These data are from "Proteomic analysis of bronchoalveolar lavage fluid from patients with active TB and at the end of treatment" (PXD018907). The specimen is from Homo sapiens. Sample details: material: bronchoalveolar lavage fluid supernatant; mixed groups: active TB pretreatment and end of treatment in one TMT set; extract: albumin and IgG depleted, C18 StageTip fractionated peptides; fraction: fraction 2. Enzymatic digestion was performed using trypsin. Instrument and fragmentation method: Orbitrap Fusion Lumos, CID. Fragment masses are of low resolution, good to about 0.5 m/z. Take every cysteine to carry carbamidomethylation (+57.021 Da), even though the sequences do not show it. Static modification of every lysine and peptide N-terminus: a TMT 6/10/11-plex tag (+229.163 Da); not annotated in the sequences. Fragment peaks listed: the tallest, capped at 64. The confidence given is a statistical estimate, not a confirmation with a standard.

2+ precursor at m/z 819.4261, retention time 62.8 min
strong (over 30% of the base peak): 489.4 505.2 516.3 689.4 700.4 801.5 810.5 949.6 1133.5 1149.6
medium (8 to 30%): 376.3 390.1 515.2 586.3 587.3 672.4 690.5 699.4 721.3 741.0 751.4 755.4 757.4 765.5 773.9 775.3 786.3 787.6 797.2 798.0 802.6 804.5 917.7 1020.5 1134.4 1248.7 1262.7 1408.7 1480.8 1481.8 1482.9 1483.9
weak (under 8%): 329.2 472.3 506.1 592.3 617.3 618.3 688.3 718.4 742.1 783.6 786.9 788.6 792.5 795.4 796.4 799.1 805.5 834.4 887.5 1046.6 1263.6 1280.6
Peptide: CDSEIDAELK
Conf.: 0.99
PTMs: only the fixed ones | Precursor error: -0.4 ppm | Bonds covered: 9 of 9 | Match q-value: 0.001 | Protein: Vitamin D-binding protein (GC, P02774) | Residues: 462-471 | Observed mass: 1636.838 Da | Cleavage: one end was not made by the enzyme | Order taken from the database: none
Assigned peaks: {"376.3": "y1", "390.1": "b1", "472.3": "y2-NH3", "489.4": "y2", "505.2": "b2", "506.1": "b2 iso1", "592.3": "b3", "618.3": "y3", "672.4": "y4-NH3", "689.4": "y4", "690.5": "y4 iso1", "721.3": "b4", "804.5": "y5", "805.5": "y5 iso1", "810.5": "precursor-H2O++", "834.4": "b5", "917.7": "y6", "949.6": "b6", "1020.5": "b7", "1046.6": "y7", "1133.5": "y8", "1134.4": "y8 iso1", "1149.6": "b8", "1248.7": "y9", "1262.7": "b9", "1263.6": "b9 iso1"}